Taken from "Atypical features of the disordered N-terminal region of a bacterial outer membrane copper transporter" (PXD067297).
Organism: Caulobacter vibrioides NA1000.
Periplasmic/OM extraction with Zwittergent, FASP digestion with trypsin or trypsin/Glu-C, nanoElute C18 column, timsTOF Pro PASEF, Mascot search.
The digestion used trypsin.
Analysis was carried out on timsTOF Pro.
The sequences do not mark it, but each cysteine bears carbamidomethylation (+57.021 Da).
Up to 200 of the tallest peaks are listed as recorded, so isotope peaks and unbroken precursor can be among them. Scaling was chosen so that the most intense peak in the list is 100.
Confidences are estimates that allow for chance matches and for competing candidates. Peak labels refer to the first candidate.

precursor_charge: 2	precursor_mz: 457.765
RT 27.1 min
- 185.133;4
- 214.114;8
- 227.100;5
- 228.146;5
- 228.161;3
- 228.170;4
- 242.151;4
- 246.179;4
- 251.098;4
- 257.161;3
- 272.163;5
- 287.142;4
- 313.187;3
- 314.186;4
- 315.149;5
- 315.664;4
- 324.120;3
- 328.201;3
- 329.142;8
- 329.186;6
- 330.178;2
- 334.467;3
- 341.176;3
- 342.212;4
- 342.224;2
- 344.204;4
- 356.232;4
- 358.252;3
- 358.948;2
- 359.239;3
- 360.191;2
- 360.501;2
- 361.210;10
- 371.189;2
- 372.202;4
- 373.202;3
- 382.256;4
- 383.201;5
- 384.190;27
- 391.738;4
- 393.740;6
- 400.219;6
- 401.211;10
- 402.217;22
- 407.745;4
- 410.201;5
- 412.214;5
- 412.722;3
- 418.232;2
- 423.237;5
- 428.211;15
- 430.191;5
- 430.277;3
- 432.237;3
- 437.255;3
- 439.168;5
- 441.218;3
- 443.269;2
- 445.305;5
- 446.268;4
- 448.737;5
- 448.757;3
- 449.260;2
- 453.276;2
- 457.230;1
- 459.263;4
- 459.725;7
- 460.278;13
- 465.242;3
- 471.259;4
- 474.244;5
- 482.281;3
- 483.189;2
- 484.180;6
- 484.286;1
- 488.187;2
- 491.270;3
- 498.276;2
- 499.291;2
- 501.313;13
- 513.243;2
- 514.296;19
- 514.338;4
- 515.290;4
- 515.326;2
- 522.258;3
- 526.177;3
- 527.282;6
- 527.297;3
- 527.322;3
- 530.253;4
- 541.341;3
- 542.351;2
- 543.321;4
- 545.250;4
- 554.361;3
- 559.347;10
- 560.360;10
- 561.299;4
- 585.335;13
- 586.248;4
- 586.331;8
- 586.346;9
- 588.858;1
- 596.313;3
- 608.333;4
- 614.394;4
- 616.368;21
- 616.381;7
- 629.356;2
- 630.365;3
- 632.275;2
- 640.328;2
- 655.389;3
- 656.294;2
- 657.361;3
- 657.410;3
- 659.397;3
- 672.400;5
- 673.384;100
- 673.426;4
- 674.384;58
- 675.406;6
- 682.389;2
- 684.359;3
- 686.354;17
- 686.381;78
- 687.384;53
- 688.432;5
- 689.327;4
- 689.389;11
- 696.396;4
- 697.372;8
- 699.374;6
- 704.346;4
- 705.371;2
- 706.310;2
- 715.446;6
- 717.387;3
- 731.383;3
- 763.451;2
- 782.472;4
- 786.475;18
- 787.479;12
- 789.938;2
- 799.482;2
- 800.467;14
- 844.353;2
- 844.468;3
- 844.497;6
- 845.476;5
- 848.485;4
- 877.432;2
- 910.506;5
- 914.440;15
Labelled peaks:
228.170	y2-H2O
242.151	b3
246.179	y2
313.187	int. GGVV
361.210	y3
393.740	y8++
437.255	b6-H2O
460.278	y4
541.341	y5-H2O
559.347	y5
616.368	y6
673.384	y7
674.384	y7 isotope
786.475	y8
787.479	y8 isotope
Possible identities:
1. GALGGVVDVK [99%]
Modifications: none
Calculated monoisotopic mass: 913.5233 Da
Intensity explained: 26%
Cleavages seen: 7 of 9
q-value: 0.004
Protein: TonB-dependent receptor (CCNA_01189, A0A0H3C7B9)
Protein's organism: Caulobacter vibrioides
Cleavage: one end was not made by the enzyme
Order not fixed by the main ion series: G1-A2, V9-K10